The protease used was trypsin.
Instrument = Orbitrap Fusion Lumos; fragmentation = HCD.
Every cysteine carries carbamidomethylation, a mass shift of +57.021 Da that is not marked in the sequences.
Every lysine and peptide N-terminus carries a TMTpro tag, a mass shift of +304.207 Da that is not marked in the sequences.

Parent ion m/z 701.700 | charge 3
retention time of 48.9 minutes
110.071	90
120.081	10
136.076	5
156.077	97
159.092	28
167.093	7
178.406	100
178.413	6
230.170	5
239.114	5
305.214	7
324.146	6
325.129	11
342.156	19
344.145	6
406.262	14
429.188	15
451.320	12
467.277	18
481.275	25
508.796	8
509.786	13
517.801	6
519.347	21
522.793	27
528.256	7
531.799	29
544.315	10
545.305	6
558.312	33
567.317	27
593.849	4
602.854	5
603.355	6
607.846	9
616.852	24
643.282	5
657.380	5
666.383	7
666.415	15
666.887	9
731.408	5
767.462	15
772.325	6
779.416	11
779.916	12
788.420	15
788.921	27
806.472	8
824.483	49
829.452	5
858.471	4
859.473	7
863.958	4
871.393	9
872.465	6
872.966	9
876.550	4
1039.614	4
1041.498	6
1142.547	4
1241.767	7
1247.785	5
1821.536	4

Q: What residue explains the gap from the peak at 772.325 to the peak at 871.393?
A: For a gap of 99.068, the match is valine (V), with residue mass 99.068.

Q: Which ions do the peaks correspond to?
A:
y1: 156.08
imm H: 110.07
b5: 824.48
b8-H2O^2: 558.31
b7^2: 531.80
imm W: 159.09
b7-H2O^2: 522.79
b8^2: 567.32
b12^2 isotope: 788.92
b6^2: 481.28
b9^2: 616.85
b2: 519.35
y2: 342.16
b3: 666.42
b4: 767.46
y3: 429.19
b12^2: 788.42
b1: 406.26
b12-H2O^2 isotope: 779.92
b12-H2O^2: 779.42
imm F: 120.08
b14-H2O^2 isotope: 872.97
b10^2 isotope: 666.89
b9-H2O^2: 607.85
y7: 871.39
b5-H2O: 806.47
y4: 528.26
b10^2: 666.38
tag ion: 305.21
int. VED: 344.15
y9: 1041.50
y2-H2O: 324.15
y6: 772.33
b14-H2O^2: 872.47
y5: 643.28
int. HT: 239.11
b10-H2O^2: 657.38
y10: 1142.55

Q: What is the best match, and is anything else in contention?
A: TIFTGHTAVVEDVSWH
Chance of being right: 99%

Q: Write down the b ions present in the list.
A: b1, b2, b3, b4, b5, b6, b7, b8, b9, b10 and b12.